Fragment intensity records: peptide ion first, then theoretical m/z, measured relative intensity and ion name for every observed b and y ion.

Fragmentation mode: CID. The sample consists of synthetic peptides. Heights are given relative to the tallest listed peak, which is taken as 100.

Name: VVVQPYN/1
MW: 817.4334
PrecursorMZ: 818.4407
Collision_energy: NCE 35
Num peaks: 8
296.124 8 y2
298.213 3 b3
393.177 100 y3
426.271 18 b4
521.235 19 y4
523.324 3 b5
620.304 16 y5
686.387 29 b6

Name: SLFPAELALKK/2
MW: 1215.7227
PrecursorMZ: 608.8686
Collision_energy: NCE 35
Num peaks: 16
201.123 7 b2
275.208 5 y2
348.192 8 b3
388.292 1 y3
435.276 28 y8^2
445.245 1 b4
459.329 2 y4
508.811 100 y9^2
565.353 1 y10^2
572.413 4 y5
645.324 1 b6
701.456 3 y6
772.493 4 y7
869.545 85 y8
942.529 1 b9
1016.614 13 y9

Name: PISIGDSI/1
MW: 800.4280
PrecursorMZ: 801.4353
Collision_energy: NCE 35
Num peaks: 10
298.176 16 b3
334.161 2 y3
391.182 6 y4
411.260 15 b4
468.282 10 b5
504.266 51 y5
583.309 100 b6
591.298 73 y6
670.341 52 b7
704.383 4 y7

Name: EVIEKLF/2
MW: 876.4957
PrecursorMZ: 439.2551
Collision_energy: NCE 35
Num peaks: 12
166.086 81 y1
229.118 16 b2
279.170 11 y2
325.200 80 y5^2
342.202 6 b3
356.716 2 b6^2
374.734 9 y6^2
407.265 100 y3
536.308 76 y4
599.340 2 b5
649.392 44 y5
712.424 9 b6

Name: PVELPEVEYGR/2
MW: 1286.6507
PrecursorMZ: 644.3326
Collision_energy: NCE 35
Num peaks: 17
197.128 6 b2
326.171 22 b3
395.204 4 y3
425.209 3 y7^2
439.255 30 b4
481.751 1 y8^2
524.246 4 y4
536.308 1 b5
623.315 3 y5
752.357 2 y6
764.419 2 b7
849.410 100 y7
893.461 2 b8
962.494 16 y8
1056.525 1 b9
1091.537 31 y9
1190.605 2 y10

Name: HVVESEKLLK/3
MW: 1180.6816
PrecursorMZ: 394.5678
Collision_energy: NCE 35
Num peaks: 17
147.113 36 y1
237.135 64 b2
251.192 9 y4^2
260.197 18 y2
336.203 27 b3
359.229 100 y6^2
373.281 45 y3
461.753 45 b8^2
465.246 64 b4
473.284 82 y8^2
501.376 64 y4
518.295 64 b9^2
522.819 82 y9^2
552.278 36 b5
681.320 27 b6
717.451 18 y6
809.415 18 b7

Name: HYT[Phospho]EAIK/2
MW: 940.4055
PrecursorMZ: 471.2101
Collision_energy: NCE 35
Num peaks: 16
147.113 40 y1
260.197 31 y2
301.130 100 b2
306.097 6 b4^2
321.149 7 y5^2
331.234 39 y3
341.615 14 b5^2
398.157 22 b6^2
402.681 29 y6^2
460.277 75 y4
482.144 29 b3
611.186 21 b4
641.291 35 y5
682.223 52 b5
795.307 89 b6
804.354 31 y6

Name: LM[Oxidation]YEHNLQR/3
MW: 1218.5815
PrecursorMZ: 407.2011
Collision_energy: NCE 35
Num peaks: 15
175.119 2 y1
261.127 7 b2
265.656 1 y4^2
303.178 6 y2
334.185 18 y5^2
345.649 10 b5^2
398.707 9 y6^2
416.262 7 y3
459.213 2 b7^2
480.238 100 y7^2
523.242 2 b8^2
530.305 14 y4
553.756 49 y8^2
667.363 3 y5
690.292 2 b5

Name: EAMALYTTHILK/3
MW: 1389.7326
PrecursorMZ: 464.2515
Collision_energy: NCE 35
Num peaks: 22
201.087 7 b2
255.674 1 y4^2
260.197 2 y2
306.197 3 y5^2
332.127 2 b3
356.721 4 y6^2
373.281 2 y3
403.165 1 b4
438.253 17 y7^2
494.795 18 y8^2
509.737 3 b9^2
510.340 5 y4
516.249 4 b5
530.313 100 y9^2
566.279 3 b10^2
595.834 54 y10^2
611.388 6 y5
622.821 2 b11^2
631.352 24 y11^2
679.312 2 b6
712.435 8 y6
875.499 5 y7

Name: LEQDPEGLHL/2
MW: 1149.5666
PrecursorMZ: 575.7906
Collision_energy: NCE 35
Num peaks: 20
243.134 40 b2
269.161 11 y2
333.184 16 y6^2
371.193 26 b3
382.245 3 y3
390.698 2 y7^2
439.266 20 y4
454.727 65 y8^2
486.219 51 b4
510.243 21 b9^2
519.249 25 y9^2
568.309 2 y5
665.362 100 y6
712.315 7 b6
769.336 2 b7
780.389 54 y7
882.420 7 b8
908.447 69 y8
1019.479 1 b9
1037.490 4 y9

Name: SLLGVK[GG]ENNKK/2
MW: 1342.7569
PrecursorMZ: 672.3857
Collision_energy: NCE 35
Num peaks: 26
201.123 4 b2
275.208 2 y2
314.207 4 b3
356.721 3 b6^2
371.229 6 b4
389.251 3 y3
437.741 5 y6^2
470.297 7 b5
478.264 1 b8^2
487.275 7 y7^2
503.294 10 y4
515.786 54 y8^2
535.285 1 b9^2
572.328 100 y9^2
599.333 3 b10^2
628.870 6 y10^2
632.336 18 y5
712.435 6 b6
841.478 7 b7
874.474 47 y6
955.521 4 b8
973.543 7 y7
1030.564 32 y8
1069.564 3 b9
1143.648 7 y9
1197.659 7 b10

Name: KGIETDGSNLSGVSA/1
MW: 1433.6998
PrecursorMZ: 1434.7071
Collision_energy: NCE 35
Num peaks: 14
529.298 2 b5
644.325 31 b6
701.346 2 b7
788.378 5 b8
791.389 1 y9
902.421 10 b9
1007.464 4 y11
1015.505 27 b10
1102.537 21 b11
1136.507 2 y12
1159.559 11 b12
1258.627 100 b13
1306.612 6 y14
1345.659 34 b14

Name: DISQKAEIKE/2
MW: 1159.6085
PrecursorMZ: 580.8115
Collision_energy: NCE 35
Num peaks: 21
229.118 18 b2
276.155 31 y2
316.150 5 b3
386.695 2 b7^2
389.239 46 y3
423.240 2 y7^2
443.237 3 b8^2
444.209 6 b4
466.756 79 y8^2
507.285 41 b9^2
518.282 9 y4
523.298 100 y9^2
572.304 67 b5
589.319 11 y5
643.341 8 b6
717.414 20 y6
772.384 63 b7
845.473 7 y7
885.468 76 b8
932.505 40 y8
1013.563 17 b9